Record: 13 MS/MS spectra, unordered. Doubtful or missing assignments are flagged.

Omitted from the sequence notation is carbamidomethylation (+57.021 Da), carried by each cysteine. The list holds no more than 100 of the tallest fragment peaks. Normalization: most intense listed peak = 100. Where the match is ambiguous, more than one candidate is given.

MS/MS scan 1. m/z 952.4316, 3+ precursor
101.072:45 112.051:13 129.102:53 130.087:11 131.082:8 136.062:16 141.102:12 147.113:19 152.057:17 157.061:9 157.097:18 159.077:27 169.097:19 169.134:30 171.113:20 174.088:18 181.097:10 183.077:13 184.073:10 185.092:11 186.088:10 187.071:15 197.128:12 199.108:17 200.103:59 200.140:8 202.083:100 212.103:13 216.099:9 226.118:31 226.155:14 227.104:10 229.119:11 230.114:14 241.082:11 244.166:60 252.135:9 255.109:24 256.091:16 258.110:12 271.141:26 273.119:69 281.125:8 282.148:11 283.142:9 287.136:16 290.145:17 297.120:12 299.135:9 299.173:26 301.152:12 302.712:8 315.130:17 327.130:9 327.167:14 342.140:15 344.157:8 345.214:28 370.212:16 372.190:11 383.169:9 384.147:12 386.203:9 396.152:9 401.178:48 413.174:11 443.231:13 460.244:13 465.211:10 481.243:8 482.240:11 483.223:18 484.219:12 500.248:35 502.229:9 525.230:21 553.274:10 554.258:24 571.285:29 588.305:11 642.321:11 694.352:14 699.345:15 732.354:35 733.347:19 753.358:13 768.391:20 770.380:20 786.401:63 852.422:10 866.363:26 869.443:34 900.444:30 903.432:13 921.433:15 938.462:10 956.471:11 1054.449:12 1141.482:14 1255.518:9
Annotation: no ion series assigned
ID: unassigned

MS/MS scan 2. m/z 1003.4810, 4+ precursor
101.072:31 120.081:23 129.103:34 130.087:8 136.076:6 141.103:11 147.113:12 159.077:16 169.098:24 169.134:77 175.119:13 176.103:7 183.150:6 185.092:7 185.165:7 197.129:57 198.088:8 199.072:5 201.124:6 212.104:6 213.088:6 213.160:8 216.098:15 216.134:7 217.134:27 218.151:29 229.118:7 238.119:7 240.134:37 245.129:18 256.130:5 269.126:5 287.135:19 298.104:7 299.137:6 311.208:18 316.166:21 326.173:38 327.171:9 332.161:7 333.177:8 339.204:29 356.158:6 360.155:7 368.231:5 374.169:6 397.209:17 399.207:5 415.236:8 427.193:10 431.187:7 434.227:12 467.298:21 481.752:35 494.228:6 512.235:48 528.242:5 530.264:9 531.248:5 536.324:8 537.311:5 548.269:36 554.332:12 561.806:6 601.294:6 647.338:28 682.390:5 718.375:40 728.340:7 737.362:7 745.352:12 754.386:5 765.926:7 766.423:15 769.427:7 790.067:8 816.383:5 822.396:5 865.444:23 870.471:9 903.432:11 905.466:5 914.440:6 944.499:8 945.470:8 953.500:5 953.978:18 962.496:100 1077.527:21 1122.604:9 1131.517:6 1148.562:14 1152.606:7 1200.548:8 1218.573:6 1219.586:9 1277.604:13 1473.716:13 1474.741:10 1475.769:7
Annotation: no ion series assigned
ID: not identified

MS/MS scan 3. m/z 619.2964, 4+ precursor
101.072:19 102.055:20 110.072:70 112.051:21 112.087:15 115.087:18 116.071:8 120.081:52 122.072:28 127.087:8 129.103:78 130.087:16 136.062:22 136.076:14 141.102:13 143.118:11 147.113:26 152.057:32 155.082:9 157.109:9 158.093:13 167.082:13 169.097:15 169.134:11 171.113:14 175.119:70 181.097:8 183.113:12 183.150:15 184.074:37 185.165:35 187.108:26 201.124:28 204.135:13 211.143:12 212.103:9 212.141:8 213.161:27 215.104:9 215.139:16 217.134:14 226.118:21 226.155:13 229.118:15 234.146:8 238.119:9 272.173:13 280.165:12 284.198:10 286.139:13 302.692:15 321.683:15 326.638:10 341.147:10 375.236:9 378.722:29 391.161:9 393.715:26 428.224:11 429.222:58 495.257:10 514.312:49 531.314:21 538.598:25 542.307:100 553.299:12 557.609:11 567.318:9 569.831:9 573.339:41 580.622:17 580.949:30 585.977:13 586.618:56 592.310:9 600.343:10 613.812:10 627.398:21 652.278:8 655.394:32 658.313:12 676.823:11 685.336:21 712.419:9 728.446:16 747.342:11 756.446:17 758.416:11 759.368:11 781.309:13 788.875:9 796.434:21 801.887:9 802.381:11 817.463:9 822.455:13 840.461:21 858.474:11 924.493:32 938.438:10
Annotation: 542.307 b5 | 175.119 y1 | 110.072 imm(H) | 429.222 b4 | 514.312 a5 | 573.339 y5 | 655.394 b6 | 378.722 b7^2 | 840.461 y8-H3PO4 | 627.398 a6 | 102.055 imm(E) | 101.072 imm(Q) | 756.446 b7 | 728.446 a7 | 321.683 y6-H3PO4^2 | 112.087 imm(R-NH3) | 286.139 int. PTS | 158.093 b3^2 | 938.438 y8 | 341.147 int. PQD | 157.109 y1-H2O | 592.310 b11^2 | 375.236 y3 | 652.278 int. PQDSSH
ID: RSANLITPQDSSHEPTS(+79.97)PTSLR (confidence 0.95)
Mods: phosphorylation on S17
Precursor error: -1.4 ppm

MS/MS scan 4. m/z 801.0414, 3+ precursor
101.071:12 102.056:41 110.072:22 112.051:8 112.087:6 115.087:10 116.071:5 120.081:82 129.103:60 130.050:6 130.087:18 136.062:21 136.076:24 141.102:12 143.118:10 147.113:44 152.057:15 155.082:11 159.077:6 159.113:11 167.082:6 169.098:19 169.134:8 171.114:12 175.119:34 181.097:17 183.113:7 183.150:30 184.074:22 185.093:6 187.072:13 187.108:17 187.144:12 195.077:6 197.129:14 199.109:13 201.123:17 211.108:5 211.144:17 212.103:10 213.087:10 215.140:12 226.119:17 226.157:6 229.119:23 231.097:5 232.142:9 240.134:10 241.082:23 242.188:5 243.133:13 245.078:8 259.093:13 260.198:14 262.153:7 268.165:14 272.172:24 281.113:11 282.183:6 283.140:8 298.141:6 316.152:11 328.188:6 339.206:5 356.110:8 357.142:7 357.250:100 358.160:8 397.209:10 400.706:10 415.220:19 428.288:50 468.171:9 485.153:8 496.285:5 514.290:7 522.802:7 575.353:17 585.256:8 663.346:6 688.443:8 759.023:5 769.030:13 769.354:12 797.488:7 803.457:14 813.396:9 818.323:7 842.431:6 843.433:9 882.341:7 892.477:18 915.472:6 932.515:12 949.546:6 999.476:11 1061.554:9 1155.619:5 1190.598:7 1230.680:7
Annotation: no ion series assigned
ID: not identified

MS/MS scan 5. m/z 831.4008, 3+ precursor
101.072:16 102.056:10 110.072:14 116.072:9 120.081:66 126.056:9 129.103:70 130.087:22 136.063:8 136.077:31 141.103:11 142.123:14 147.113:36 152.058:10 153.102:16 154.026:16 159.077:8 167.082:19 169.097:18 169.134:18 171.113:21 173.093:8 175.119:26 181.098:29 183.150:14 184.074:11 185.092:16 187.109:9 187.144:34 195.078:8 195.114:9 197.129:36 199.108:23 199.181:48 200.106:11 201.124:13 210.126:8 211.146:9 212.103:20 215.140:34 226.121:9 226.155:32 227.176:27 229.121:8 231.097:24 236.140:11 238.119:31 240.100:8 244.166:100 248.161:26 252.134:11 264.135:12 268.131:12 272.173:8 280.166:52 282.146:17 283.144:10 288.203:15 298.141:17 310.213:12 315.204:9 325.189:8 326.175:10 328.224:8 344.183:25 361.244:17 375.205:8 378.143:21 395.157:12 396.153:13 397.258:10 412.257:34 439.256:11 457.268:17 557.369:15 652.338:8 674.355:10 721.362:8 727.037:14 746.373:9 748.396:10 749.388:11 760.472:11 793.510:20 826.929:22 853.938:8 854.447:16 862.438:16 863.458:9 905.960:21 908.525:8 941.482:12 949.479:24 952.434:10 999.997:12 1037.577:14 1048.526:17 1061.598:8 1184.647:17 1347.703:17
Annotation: no ion series assigned
ID: none found

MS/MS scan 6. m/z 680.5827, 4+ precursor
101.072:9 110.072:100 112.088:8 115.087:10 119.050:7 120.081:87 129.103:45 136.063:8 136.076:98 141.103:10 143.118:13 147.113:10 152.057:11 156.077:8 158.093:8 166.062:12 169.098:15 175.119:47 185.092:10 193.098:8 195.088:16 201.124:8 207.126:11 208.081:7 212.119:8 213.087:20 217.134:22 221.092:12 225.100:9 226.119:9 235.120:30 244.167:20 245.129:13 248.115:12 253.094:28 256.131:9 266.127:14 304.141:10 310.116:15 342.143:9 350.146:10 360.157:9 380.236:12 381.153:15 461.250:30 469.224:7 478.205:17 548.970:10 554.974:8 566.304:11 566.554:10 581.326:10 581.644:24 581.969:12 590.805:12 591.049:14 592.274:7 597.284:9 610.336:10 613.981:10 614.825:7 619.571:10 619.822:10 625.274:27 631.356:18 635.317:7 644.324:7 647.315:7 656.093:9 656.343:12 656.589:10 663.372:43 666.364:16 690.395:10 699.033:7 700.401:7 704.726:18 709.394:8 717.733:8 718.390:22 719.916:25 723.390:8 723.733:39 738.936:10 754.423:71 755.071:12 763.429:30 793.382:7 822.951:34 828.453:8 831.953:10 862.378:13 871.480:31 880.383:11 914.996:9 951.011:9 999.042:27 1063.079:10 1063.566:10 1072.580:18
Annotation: 110.072 imm(H) | 120.081 imm(F) | 754.423 y15-H2O^2 | 175.119 y1 | 663.372 y13^2 | 822.951 y16-H2O^2 | 871.480 y9-NH3 | 235.120 int. PH | 763.429 y15^2 | 461.250 y4 | 253.094 int. DH | 999.042 y20-H3PO4^2 | 625.274 b6 | 719.916 y14^2 | 217.134 a2 | 718.390 y7 | 213.087 int. PD | 631.356 y6 | 1072.580 y11 | 478.205 int. PDHGA | 195.088 int. HG | 381.153 int. DHGA | 169.098 int. AP | 310.116 int. DHG | 591.049 y23^4 13C | 266.127 int. HGA | 862.378 b9-H3PO4 | 245.129 b2 | 656.343 p-H3PO4^4 13C | 590.805 y23^4 | 207.126 int. PH-CO | 141.103 int. AP-CO | 1063.079 y22-H3PO4^2 | 350.146 int. PDH | 831.953 y16^2 | 304.141 b6-H2O^2 | 1063.566 y22-H3PO4^2 13C | 656.589 p-H3PO4^4 13C2 | 185.092 int. PS | 360.157 b3 | 597.284 a6 | 225.100 int. HS | 101.072 imm(Q) | 342.143 b3-H2O | 914.996 y18-H3PO4^2 | 226.119 int. GAP | 656.093 p-H3PO4^4 | 112.088 imm(R-NH3) | 554.974 y16^3 | 158.093 y1-NH3 | 201.124 int. SL | 699.033 y20^3 | 592.274 b12-H3PO4^2
ID: FPDHGAPAS(+79.97)PHSLPRPSGLSGISQAR (confidence 0.50); alternatively FPDHGAPASPHS(+79.97)LPRPSGLSGISQAR (confidence 0.45)

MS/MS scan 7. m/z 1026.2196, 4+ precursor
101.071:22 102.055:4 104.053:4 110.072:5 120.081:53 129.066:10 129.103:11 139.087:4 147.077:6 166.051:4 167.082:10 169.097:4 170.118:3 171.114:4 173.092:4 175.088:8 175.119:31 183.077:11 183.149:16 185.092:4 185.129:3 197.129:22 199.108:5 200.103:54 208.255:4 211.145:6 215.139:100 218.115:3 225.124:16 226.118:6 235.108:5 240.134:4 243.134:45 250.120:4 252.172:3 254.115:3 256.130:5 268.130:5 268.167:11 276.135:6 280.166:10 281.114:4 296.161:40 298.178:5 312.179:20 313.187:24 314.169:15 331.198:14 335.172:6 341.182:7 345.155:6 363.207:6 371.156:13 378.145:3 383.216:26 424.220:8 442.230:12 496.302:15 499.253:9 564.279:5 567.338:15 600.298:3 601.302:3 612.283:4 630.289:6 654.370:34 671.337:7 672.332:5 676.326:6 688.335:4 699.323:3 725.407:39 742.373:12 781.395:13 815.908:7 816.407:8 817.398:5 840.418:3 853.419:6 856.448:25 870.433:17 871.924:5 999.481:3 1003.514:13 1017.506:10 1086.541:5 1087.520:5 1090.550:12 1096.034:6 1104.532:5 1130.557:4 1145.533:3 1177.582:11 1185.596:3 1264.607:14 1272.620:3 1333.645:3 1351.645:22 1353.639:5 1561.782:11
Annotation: no ion series assigned
ID: unidentified

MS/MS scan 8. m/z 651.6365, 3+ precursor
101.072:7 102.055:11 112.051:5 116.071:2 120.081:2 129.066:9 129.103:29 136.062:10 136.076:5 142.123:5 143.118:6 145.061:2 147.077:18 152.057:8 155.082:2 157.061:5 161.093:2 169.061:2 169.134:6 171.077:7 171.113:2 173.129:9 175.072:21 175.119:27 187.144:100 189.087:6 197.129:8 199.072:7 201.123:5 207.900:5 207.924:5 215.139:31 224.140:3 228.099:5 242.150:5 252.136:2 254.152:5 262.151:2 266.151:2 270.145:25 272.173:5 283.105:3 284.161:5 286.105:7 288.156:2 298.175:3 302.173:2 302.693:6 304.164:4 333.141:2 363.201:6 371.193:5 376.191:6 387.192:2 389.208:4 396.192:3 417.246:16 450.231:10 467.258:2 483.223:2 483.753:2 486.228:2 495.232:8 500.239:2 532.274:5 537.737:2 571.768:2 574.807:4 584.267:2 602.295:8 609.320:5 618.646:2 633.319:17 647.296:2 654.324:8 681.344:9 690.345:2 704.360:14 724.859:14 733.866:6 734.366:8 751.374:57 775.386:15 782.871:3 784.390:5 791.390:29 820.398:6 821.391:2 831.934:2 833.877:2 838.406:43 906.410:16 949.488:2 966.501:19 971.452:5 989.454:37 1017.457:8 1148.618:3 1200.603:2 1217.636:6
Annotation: 751.374 y7 | 838.406 y8 | 175.119 y1 | 270.145 b3-H2O | 175.072 b2 | 966.501 y9 | 147.077 a2 | 450.231 y4 | 654.324 y6 | 734.366 y15-H3PO4^2 13C | 733.866 y15-H3PO4^2 | 376.191 y7^2 | 820.398 y8-H2O | 363.201 y3 | 784.390 y16-H3PO4^2 | 371.193 b4-H2O | 284.161 int. SLT-H2O | 157.061 b2-H2O | 574.807 y11-H3PO4^2 | 389.208 b4 | 1148.618 y11-H3PO4 | 690.345 y14-H3PO4^2 | 262.151 y2 | 821.391 y8-H2O 13C | 288.156 b3 | 483.753 y9^2 | 120.081 imm(F) | 333.141 int. TSGS | 302.173 int. SLT
ID: SSLTSGSSS(+79.97)IKSPGFSTSR (confidence 0.75); alternatively SSLTSGS(+79.97)SSIKSPGFSTSR (confidence 0.10); alternatively SSLTSGSS(+79.97)SIKSPGFSTSR (confidence 0.10)

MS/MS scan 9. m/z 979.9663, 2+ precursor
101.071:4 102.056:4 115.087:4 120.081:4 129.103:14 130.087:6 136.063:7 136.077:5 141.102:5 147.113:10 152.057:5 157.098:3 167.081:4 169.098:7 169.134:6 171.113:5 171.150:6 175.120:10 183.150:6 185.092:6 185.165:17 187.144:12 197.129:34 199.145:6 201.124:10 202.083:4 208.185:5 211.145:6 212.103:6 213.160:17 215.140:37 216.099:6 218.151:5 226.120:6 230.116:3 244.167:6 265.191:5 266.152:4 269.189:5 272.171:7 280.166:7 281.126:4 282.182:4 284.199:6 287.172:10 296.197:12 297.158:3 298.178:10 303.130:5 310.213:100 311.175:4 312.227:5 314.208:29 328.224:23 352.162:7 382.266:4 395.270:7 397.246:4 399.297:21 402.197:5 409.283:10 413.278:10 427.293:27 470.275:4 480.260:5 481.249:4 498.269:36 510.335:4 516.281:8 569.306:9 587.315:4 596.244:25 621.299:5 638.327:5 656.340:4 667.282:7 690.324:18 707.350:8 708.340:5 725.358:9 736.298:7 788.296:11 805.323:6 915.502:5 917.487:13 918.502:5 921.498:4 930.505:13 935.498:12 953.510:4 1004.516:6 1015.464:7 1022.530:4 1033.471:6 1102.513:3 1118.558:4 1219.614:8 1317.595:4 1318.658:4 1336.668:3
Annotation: 310.213 b3-H2O | 215.140 b2 | 498.269 y5-H3PO4 | 197.129 b2-H2O | 314.208 int. TLV | 427.293 b4 | 596.244 y5 | 328.224 b3 | 399.297 a4 | 185.165 int. LV-CO | 213.160 int. LV | 129.103 y1-H2O | 187.144 a2 | 296.197 int. TLV-H2O | 413.278 int. TLVV | 409.283 b4-H2O | 201.124 y2-NH3 | 147.113 y1 | 287.172 y3-H3PO4 | 298.178 int. PLS | 569.306 y6-H3PO4 | 667.282 y6 | 736.298 y7-H2O | 169.098 int. AP | 280.166 int. PLS-H2O | 183.150 int. PL-CO | 1033.471 y10-H2O | 130.087 y1-NH3 | 171.150 int. VV-CO | 199.145 int. VV | 211.145 int. PL | 216.099 int. TN | 212.103 int. PN | 218.151 y2 | 312.227 int. LVV | 141.102 int. AP-CO | 656.340 y7-H3PO4 | 953.510 y10-H3PO4
ID: LTLVVTNS(+79.97)PLSSAPNS(+79.97)AK (confidence 0.75); alternatively LTLVVT(+79.97)NSPLSSAPNS(+79.97)AK (confidence 0.15)

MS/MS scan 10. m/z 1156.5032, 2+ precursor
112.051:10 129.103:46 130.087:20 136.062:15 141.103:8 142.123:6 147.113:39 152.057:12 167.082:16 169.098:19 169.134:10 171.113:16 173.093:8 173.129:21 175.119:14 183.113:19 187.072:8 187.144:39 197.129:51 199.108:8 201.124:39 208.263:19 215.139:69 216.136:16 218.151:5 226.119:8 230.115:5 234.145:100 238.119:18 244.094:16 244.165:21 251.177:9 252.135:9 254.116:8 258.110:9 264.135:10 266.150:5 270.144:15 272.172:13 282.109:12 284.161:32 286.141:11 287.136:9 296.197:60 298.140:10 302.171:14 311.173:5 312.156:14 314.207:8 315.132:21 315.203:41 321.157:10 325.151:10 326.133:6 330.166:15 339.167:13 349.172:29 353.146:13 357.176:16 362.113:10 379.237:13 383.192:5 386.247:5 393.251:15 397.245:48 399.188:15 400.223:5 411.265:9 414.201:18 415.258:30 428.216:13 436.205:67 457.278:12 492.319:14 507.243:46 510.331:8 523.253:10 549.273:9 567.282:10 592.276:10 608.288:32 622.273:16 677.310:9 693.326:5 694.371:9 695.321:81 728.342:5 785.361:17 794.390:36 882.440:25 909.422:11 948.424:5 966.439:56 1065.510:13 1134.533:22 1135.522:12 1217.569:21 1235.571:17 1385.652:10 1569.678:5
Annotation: no ion series assigned
ID: none found

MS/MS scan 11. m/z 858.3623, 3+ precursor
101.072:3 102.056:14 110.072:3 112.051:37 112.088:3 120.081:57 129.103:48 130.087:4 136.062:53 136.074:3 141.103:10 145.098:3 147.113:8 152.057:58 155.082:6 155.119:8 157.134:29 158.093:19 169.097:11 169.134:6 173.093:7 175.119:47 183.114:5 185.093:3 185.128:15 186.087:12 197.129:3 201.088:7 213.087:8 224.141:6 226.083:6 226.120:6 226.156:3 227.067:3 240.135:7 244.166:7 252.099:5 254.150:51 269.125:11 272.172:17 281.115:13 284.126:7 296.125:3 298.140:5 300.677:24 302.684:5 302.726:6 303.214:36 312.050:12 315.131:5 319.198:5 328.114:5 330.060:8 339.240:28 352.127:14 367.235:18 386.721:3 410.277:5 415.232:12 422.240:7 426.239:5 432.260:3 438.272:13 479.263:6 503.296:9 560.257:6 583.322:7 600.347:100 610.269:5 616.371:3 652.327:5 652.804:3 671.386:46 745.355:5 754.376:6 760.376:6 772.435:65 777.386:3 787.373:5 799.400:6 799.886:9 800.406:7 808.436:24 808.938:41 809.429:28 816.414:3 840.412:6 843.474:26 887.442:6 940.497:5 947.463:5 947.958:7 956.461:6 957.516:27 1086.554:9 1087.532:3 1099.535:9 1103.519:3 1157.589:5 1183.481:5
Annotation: no ion series assigned
ID: unidentified

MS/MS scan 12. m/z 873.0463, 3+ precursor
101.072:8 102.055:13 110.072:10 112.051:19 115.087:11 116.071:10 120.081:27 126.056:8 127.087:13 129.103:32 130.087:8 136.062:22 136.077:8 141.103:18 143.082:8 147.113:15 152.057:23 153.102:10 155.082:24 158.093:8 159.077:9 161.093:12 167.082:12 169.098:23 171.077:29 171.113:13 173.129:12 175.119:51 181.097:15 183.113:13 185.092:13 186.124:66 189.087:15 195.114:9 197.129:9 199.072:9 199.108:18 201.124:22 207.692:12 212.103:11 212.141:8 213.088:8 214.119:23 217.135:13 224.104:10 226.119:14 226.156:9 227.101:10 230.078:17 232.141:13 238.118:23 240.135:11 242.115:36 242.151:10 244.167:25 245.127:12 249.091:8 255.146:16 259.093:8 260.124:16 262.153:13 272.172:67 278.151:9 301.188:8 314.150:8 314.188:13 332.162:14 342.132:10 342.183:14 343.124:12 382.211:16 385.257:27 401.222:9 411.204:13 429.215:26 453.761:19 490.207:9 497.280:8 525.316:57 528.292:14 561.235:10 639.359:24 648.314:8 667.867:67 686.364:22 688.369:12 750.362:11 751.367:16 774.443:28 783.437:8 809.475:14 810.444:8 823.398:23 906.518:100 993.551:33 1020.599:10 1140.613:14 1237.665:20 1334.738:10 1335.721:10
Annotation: no ion series assigned
ID: not identified

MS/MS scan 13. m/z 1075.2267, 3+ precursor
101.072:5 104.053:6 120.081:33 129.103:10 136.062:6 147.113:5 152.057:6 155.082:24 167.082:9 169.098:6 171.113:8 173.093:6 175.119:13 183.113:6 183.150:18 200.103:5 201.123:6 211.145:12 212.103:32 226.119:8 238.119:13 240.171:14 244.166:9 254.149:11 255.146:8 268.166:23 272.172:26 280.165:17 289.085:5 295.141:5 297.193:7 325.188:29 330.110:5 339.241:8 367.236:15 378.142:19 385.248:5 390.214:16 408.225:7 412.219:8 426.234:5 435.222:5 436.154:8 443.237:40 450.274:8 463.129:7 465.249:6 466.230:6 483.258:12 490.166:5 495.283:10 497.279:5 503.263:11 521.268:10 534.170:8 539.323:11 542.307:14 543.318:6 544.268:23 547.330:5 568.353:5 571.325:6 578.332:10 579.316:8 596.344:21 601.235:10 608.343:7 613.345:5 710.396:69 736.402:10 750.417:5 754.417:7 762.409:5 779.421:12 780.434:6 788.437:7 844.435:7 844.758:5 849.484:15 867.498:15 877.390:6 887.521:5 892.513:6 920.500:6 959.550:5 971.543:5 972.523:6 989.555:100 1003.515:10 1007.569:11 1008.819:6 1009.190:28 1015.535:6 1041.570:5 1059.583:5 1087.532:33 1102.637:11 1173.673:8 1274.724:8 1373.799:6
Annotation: 989.555 y10-H3PO4 | 710.396 y7 | 443.237 y4 | 1087.532 y10 | 212.103 int. PN | 325.188 int. PNI | 272.172 y2 | 155.082 int. PG | 544.268 y10^2 | 268.166 int. PGI | 596.344 b6 | 378.142 int. PLS(+79.97) | 183.150 int. LP-CO | 390.214 y8-H3PO4^2 | 867.498 b9 | 367.236 int. PGIV | 849.484 b9-H2O | 542.307 y5 | 175.119 y1 | 483.258 b5 | 211.145 int. LP | 779.421 y8-H3PO4 | 539.323 int. PGIVTA | 1102.637 y11-H3PO4 | 254.149 b3-H2O | 495.283 y10-H3PO4^2 | 578.332 b6-H2O | 244.166 a3 | 1274.724 y13-H3PO4 | 171.113 b2 | 579.316 b6-NH3 | 255.146 y2-NH3 | 412.219 int. PNIS | 1173.673 y12-H3PO4 | 754.417 b8 | 169.098 int. PA | 877.390 y8 | 465.249 b5-H2O | 1373.799 y14-H3PO4 | 466.230 b5-NH3 | 892.513 y9-H3PO4 | 173.093 int. AT | 543.318 y5 13C | 183.113 int. IS-H2O | 780.434 y8-H3PO4 13C | 201.123 int. IS | 426.234 int. TPNI | 385.248 int. ISAL | 568.353 a6 | 613.345 y6
ID: VATPNISALPLSPGS(+79.97)PGIVTAIPLS(+79.97)PAVGNPR (confidence 0.40); alternatively VATPNISALPLS(+79.97)PGSPGIVTAIPLS(+79.97)PAVGNPR (confidence 0.40); alternatively VATPNISALPLSPGSPGIVT(+79.97)AIPLS(+79.97)PAVGNPR (confidence 0.20)

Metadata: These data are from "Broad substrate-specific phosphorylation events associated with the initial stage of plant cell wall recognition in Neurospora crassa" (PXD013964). The sample originates from Neurospora crassa. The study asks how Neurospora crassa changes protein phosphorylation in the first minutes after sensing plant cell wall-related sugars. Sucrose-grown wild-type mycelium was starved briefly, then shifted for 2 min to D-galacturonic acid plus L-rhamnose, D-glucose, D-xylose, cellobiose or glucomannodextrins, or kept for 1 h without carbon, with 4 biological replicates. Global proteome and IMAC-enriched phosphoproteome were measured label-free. MS/MS acquired on Q Exactive.